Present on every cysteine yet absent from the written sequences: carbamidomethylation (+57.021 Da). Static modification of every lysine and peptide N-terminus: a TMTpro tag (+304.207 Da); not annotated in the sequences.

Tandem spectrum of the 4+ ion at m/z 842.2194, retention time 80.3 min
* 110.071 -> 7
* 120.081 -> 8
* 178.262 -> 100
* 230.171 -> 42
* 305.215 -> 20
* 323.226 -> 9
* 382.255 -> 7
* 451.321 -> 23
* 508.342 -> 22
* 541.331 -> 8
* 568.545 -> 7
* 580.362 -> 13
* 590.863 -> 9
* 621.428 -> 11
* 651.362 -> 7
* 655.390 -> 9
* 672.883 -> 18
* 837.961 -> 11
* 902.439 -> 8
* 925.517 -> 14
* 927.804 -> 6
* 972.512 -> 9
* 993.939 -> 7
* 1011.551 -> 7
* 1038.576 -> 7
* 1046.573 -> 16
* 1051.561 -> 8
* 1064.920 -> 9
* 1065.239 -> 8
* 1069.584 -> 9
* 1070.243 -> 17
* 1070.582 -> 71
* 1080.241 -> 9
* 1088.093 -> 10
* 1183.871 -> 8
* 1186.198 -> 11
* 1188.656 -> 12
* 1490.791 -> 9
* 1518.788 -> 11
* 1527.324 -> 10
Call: TNEKVELQELNDRFANYIEK
Match confidence: highly likely, 90%
Formula: C131[13C]21H244N32[15N]6O46
Calculated mass: 3364.8449 Da
Cleavages seen: 8 of 19
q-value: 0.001
From protein: Desmin (Des, P31001)
Position in protein: 105-124
Measured neutral mass: 3364.848 Da
Order taken from the database: T1-K4, Q8-D12, F14-I18
Peak identities: y1 at 451.321, y2 at 580.362, y7 at 1188.656, y8^2 at 672.883, y13^2 at 972.512, b4^2 at 541.331, b5^2 at 590.863, b6^2 at 655.390, b12^2 at 1011.551, parent-17^4 at 837.961, F immonium at 120.081, cleaved tag at 305.215

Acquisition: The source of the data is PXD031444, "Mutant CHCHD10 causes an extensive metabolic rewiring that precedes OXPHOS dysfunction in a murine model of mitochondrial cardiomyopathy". The sample was taken from Mus musculus. The sample: material: heart. The protease here was trypsin. Recorded with HCD fragmentation (instrument: Orbitrap Fusion Lumos).